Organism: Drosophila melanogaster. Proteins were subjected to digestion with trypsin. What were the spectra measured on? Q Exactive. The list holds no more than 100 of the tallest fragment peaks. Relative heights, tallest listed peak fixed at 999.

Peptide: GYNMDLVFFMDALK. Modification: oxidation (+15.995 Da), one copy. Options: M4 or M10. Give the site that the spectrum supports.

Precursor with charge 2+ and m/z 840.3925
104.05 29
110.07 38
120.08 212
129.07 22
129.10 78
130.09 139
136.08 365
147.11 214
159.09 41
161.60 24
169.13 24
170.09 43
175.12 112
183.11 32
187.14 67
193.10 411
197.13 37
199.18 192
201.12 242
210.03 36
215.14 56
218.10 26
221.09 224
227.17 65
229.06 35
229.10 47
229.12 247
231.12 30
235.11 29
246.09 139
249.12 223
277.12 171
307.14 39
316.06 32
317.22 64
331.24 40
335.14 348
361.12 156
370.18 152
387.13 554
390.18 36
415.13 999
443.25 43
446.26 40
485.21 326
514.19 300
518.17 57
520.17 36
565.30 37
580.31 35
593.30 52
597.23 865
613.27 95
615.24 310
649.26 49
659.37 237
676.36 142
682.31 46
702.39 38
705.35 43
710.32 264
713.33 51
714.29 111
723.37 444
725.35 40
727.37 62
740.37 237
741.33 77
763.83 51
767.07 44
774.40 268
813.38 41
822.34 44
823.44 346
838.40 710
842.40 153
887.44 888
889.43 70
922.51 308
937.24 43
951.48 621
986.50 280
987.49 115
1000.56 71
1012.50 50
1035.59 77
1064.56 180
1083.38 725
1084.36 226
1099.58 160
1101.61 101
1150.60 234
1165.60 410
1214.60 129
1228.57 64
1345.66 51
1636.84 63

The residue carrying it is M10: GYNMDLVFFM(+15.99)DALK. Agreement with y6 at 740.37, y7 at 887.44 and y8 at 986.50 is found for M10 but not for M4.

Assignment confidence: high
Peak assignments:
y7 887.44
a2 193.10
imm(Y) 136.08
b3 335.14
y7-CH4SO 823.44
y8-CH4SO 922.51
y8 986.50
y6 740.37
b2 221.09
y1 147.11
imm(F) 120.08
y9 1099.58
internal-NMD 361.12
y1-NH3 130.09
y10 1214.60
y1-H2O 129.10
y9-CH4SO 1035.59
y5 593.30
y11 1345.66
y3 331.24
y4 446.26
a3 307.14
imm(M) 104.05